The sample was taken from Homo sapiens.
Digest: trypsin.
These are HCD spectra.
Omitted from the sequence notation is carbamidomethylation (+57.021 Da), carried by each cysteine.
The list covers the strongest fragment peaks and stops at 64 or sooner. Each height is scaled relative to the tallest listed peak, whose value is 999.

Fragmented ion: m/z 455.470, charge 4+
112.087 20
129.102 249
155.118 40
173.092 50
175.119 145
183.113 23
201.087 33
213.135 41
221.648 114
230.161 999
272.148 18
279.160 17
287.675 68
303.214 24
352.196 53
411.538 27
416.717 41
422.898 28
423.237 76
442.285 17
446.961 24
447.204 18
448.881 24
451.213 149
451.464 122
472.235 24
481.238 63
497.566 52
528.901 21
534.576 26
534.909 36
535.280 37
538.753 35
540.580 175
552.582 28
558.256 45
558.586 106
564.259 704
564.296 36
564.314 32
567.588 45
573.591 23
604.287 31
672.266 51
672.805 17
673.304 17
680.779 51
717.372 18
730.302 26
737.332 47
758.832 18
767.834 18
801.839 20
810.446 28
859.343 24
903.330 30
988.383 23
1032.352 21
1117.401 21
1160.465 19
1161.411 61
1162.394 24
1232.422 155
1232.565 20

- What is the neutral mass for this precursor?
  It is 1817.851 Da, since (m/z − 1.00728) × 4 gives that value.

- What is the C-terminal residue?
  R, that is, arginine.

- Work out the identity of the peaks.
  * 112.087 = immonium R-NH3
* 173.092 = int AE-CO
* 175.119 = y1
* 183.113 = b2-NH3
* 201.087 = int AE
* 221.648 = y3-NH3^2+
* 230.161 = y3^2+
* 279.160 = y4-NH3^2+
* 287.675 = y4^2+
* 352.196 = y5^2+
* 411.538 = y9^3+
* 416.717 = y6^2+
* 442.285 = y3-NH3
* 451.213 = precursor-NH3^4+
* 451.464 = precursor-NH3^4+ 13C
* 472.235 = y7-H2O^2+
* 481.238 = y7^2+
* 497.566 = y11^3+
* 538.753 = y8^2+
* 540.580 = y12^3+
* 564.259 = y13^3+
* 672.266 = b11-NH3^2+
* 672.805 = y10-NH3^2+
* 673.304 = y10-NH3^2+ 13C
* 680.779 = b11^2+
* 737.332 = y11-NH3^2+

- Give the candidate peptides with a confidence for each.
  1) KAEEERDEEEDKRR 99%

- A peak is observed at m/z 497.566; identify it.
  m/z 497.566 corresponds to y11^3+, i.e. the last 11 residues (EERDEEEDKRR), charge 3+.